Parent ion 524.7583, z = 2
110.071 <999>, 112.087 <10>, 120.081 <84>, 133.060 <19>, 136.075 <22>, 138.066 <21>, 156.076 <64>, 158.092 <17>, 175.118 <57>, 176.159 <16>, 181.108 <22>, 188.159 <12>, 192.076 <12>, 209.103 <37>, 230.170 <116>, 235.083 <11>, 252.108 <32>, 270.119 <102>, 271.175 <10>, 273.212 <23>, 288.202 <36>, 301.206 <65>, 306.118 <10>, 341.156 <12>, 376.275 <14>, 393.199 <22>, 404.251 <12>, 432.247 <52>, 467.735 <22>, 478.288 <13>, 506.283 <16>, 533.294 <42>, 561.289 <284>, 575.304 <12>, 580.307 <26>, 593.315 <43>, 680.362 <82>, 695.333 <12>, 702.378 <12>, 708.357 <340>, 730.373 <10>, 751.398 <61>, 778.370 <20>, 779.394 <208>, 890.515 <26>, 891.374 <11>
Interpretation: [TMT6plex]-AMEFAHN
Match confidence: 98%
Alternatives: none
Monoisotopic mass: 1047.5011 Da; Bond coverage: 6 of 6; Protein match: Gelsolin-like domain-containing protein (NEMVEDRAFT_v1g98719, A7RZ87); Residues: 337-343; Taxon: Nematostella vectensis; Cleavage: one end was not made by the enzyme
Assignments:
110.07 → imm. H
120.08 → imm. F
133.06 → y1+
181.11 → AH-CO internal
209.10 → AH internal
230.17 → whole tag
252.11 → y2-H2O+
270.12 → y2+
273.21 → a1+
301.21 → b1+
341.16 → y3+
404.25 → a2+
432.25 → b2+
533.29 → a3+
561.29 → b3+
680.36 → a4+
708.36 → b4+
751.40 → a5+
779.39 → b5+

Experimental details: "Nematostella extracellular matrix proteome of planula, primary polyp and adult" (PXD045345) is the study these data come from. Derived from Nematostella vectensis. Sample details: material: decellularized mesoglea (extracellular matrix). Digestion protease: trypsin. Instrument used: Q Exactive.